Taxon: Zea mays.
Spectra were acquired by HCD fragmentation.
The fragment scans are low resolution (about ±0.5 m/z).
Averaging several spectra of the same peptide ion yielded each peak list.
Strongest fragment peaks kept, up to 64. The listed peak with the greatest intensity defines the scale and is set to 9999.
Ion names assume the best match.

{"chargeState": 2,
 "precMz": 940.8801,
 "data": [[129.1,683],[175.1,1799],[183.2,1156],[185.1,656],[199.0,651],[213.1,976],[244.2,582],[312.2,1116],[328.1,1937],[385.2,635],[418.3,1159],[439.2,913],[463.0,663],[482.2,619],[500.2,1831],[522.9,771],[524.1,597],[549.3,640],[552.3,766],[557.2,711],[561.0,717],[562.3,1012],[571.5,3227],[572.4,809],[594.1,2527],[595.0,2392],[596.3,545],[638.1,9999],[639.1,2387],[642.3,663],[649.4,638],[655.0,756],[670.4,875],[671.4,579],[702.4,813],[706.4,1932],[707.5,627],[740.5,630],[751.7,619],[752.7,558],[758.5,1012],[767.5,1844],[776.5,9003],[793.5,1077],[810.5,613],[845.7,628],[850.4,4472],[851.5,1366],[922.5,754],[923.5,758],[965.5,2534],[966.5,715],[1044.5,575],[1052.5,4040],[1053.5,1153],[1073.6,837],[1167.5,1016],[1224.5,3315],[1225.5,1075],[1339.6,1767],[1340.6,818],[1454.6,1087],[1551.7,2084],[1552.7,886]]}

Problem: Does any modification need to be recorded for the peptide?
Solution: Nope.

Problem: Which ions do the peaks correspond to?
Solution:
y1 +R: 175.1
y3 +GW: 418.3
y5 +GS: 562.3
y6 +S: 649.4
y7 +G: 706.4
y8 +S: 793.5
y9 +G: 850.4
y10 +D: 965.5
y11 +S: 1052.5
y12 +D: 1167.5
y13 +G: 1224.5
y14 +D: 1339.6
y14²⁺: 670.4
y15 +D: 1454.6
y16 +P: 1551.7
y16²⁺: 776.5
y16-H2O²⁺: 767.5
b2-H2O: 183.2
b3-H2O: 312.2
y7 13C: 707.5
y9 13C: 851.5
y10 13C: 966.5
y11 13C: 1053.5
y13 13C: 1225.5
y14 13C: 1340.6
y16 13C: 1552.7

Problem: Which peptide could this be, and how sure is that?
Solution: LSEPDDGDSDGSGSGSGWR - confident

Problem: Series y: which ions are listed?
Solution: y1, y3, y5, y6, y7, y8, y9, y10, y11, y12, y13, y14, y15 and y16.

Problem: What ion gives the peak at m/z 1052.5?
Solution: You are looking at y11 at m/z 1052.5, which corresponds to the last 11 residues (SDGSGSGSGWR), charge 1+.